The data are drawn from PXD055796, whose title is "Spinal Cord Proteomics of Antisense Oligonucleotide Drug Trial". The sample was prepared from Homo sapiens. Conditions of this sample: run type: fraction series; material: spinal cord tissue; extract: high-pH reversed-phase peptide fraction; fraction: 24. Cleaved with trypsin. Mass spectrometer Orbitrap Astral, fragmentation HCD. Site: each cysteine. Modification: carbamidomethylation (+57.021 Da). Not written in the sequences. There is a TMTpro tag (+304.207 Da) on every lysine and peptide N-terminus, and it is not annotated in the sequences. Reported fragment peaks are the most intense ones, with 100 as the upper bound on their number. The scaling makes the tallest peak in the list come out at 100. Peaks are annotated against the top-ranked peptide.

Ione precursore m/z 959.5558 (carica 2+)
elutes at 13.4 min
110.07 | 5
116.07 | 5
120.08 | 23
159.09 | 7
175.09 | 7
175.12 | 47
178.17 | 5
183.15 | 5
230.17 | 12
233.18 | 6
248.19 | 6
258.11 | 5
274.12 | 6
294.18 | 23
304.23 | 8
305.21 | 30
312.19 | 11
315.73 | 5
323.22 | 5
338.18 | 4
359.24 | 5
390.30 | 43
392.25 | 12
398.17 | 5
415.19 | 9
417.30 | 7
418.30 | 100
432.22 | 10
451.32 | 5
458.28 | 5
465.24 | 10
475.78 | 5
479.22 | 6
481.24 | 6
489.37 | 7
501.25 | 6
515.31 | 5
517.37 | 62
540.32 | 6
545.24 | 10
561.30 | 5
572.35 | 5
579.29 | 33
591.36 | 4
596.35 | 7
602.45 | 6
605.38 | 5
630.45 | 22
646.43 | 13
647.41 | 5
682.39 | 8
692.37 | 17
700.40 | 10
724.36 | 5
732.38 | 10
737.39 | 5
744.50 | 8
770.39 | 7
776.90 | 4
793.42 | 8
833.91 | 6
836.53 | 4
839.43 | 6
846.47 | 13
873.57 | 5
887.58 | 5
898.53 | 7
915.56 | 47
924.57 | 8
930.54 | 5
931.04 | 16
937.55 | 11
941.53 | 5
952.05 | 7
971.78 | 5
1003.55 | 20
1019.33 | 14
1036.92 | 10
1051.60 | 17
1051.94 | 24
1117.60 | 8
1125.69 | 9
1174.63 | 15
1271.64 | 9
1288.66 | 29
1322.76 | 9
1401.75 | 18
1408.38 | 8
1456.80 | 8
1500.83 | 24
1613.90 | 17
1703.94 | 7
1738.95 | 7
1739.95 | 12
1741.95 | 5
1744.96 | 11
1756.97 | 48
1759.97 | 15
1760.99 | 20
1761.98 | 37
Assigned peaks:
120.08,imm. F
175.12,y1
258.11,internal QE
294.18,internal PIT-H2O
305.21,whole tag
312.19,internal PIT
390.30,a1
415.19,y3-NH3
418.30,b1
432.22,y3
489.37,a2
517.37,b2
572.35,internal PITIF
579.29,y4
602.45,a3
630.45,b3
692.37,y5
700.40,internal PITIFQ
744.50,b4
793.42,y6
898.53,b6-NH3
915.56,b6
1003.55,y8
1117.60,y9
1125.69,b8
1174.63,y10
1271.64,y11-NH3
1288.66,y11
1401.75,y12
1500.83,y13
First choice: LVINGNPITIFQER
Confidence: confident, 99%
Calculated mass: 1917.1008 Da | Mass error: -2.0 ppm | Share of listed intensity explained: 52% | Cleavages seen: 11 of 13 | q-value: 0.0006 | Protein: Glyceraldehyde-3-phosphate dehydrogenase (GAPDH, P04406) | Position in protein: 67-80 | Protein's organism: Homo sapiens | Observed mass: 1917.097 Da | Residues the ladder does not order: P7-I8, Q12-E13